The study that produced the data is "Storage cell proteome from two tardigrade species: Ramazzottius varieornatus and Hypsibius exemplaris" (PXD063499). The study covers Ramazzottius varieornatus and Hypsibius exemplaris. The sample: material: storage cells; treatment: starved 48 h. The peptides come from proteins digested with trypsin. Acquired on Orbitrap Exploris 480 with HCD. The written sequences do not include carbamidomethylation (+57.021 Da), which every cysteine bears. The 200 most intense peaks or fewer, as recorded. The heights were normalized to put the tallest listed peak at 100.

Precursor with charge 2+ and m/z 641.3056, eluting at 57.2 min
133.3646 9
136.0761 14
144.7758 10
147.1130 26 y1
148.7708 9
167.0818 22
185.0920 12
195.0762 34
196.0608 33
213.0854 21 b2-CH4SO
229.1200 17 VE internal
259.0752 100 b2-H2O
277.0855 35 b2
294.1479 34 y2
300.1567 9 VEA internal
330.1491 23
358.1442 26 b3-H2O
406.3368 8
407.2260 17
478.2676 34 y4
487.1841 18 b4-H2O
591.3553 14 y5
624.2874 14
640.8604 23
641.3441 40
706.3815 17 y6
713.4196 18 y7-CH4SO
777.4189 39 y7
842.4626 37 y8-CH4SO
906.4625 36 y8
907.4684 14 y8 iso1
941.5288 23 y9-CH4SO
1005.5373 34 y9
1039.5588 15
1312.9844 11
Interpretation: EM(ox)VEADIALM(ox)K (prob. 99%)
Molecular formula: C53H92N12O20S2
Cleavages seen: 8 of 10
Protein's organism: Ramazzottius varieornatus